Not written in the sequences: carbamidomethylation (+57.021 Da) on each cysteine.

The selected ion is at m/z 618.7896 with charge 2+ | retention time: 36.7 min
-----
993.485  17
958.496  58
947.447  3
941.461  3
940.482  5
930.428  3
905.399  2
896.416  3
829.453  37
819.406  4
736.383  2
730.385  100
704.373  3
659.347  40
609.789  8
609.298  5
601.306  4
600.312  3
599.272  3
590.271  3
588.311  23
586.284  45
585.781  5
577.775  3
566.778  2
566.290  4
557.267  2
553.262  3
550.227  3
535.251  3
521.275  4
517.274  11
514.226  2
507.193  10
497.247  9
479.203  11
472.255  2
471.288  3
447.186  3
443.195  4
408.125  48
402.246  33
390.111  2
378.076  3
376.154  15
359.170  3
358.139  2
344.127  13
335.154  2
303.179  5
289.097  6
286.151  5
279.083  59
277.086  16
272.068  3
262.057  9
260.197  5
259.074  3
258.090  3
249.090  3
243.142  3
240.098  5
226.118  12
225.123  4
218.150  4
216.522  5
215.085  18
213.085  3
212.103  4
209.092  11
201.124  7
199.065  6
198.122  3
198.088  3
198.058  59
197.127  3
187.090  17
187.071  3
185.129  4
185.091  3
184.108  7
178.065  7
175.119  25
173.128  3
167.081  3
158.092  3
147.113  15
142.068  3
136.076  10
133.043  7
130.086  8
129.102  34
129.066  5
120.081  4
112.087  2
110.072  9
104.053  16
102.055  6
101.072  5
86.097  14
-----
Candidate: MM[Oxidation]EVAAADVQR, probability 85%; M[Oxidation]MEVAAADVQR, probability 15%
Formula: C49H85N15O18S2
Explained intensity: 56%
Cleavages seen: 9 of 10
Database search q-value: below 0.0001
Taxon: Mus musculus
Residues the ladder does not order: M1-M2
Annotation (first sequence):
175.119 → y1
303.179 → y2
402.246 → y3
517.274 → y4
588.311 → y5
659.347 → y6
730.385 → y7
829.453 → y8
958.496 → y9
279.083 → b2
408.125 → b3
507.193 → b4
158.092 → y1-17
286.151 → y2-17
940.482 → y9-18
941.461 → y9-17
215.085 → b2-64
344.127 → b3-64
390.111 → b3-18
443.195 → b4-64
479.203 → a4
609.789 → p-18^2
187.071 → int AD
249.090 → int M[Oxidation]E-28
259.074 → int M[Oxidation]E-18
277.086 → int M[Oxidation]E
376.154 → int M[Oxidation]EV
101.072 → imm Q
102.055 → imm E
104.053 → imm M
112.087 → imm R-17

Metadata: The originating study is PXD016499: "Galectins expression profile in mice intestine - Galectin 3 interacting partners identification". Sampled organism(s): Mus musculus. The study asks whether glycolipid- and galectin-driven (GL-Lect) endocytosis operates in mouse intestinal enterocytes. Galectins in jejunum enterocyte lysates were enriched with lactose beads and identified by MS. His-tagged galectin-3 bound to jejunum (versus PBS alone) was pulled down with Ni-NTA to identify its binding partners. For digestion, trypsin was used. Fragmentation by HCD.